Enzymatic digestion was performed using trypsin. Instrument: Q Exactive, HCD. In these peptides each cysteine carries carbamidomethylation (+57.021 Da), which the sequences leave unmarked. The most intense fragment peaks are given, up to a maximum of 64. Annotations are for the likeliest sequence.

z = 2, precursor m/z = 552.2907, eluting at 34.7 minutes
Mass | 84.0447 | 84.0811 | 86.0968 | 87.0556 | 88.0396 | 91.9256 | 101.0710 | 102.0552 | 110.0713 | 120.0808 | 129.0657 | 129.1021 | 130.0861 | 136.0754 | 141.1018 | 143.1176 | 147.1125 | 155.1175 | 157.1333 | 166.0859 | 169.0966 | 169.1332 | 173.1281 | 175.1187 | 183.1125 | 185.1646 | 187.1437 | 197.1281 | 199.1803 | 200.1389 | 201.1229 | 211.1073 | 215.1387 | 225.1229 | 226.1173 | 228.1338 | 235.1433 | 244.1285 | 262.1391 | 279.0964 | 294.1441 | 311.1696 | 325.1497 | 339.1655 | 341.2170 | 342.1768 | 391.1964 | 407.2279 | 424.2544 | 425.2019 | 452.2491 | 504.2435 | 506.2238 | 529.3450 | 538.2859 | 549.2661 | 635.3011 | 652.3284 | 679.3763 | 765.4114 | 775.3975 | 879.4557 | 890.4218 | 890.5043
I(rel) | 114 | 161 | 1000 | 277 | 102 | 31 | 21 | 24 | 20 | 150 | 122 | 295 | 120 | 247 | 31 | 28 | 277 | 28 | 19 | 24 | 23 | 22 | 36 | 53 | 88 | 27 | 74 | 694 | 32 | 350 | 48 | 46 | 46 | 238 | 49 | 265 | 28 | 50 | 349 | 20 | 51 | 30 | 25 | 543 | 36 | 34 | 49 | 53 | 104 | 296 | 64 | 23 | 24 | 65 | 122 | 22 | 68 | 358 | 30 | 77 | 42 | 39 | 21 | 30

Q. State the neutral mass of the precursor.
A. The value is 1102.567 Da, the product of (m/z − 1.00728) and 2.

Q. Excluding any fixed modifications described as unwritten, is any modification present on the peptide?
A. Yes, it bears cyclisation to pyroglutamate on the N-terminus.

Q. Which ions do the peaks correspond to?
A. y1 +K (147.1125) | y2 +D (262.1391) | y3 +Y (425.2019) | y4 +L (538.2859) | y5 +N (652.3284) | y6 +I (765.4114) | y7 +N (879.4557) | b2 +[Gln->pyro-Glu]-QI (225.1229) | b3 +N (339.1655) | b4 +I (452.2491) | b6 +NL (679.3763) | y1-H2O (129.1021) | y1-NH3 (130.0861) | y2-H2O (244.1285) | y5-NH3 (635.3011) | b5-NH3 (549.2661) | a1 (84.0447) | a2 (197.1281) | a3 (311.1696) | a4 (424.2544) | IN-CO internal (200.1389) | IN internal (228.1338) | YD internal (279.0964) | INI internal (341.2170) | NIN internal (342.1768) | NLY internal (391.1964) | NLYD internal (506.2238) | imm(K-NH3) (84.0811) | imm(L/I) (86.0968) | imm(N) (87.0556) | imm(D) (88.0396) | imm(Q) (101.0710) | imm(Y) (136.0754)

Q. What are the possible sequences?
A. [Gln->pyro-Glu]-QININLYDK, confident, 99%